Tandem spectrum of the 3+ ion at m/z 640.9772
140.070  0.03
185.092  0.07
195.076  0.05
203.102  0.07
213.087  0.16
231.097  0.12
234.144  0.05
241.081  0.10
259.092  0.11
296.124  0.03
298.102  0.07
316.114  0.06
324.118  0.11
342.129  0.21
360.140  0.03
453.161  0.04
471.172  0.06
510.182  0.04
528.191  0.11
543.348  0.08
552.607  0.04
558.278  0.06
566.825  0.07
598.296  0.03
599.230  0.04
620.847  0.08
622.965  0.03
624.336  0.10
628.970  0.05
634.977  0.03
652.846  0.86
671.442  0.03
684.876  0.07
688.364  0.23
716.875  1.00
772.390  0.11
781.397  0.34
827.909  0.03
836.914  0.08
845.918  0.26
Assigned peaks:
a2	203.10
b2-H2O	213.09
b2	231.10
y2	234.14
int EE-H2O	241.08
int EE	259.09
int EEG-H2O	298.10
int EEG	316.11
b3-H2O	342.13
b3	360.14
b4-H2O	471.17
b5-H2O	528.19
y5	543.35
y10++	566.83
b6-H2O	599.23
y12-CH4SO++	620.85
y11++	624.34
parent-H2O+++	634.98
y12++	652.85
y6	671.44
y14-CH4SO++	684.88
y13++	688.36
y14++	716.88
y15-H2O++	772.39
y15++	781.40
y16-H2O++	836.91
y16++	845.92
Sequences that fit:
  ETEEGAGDM(+15.99)SQVKPVLSK (prob. 0.99)
PTMs: oxidation on M9
Calculated monoisotopic mass: 1919.9146 Da
Mass error: -2.5 ppm
Bonds covered: 10 of 17
Source protein: C-Jun-amino-terminal kinase-interacting protein 3 (MAPK8IP3, Q9UPT6)
Protein positions: 1303-1320
Taxon: Homo sapiens
Precursor neutral mass: 1919.910 Da
Residues the ladder does not order: E1-T2, M9-V12, P14-L16, S17-K18

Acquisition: This sample is of Homo sapiens origin. Precursors were fragmented using HCD.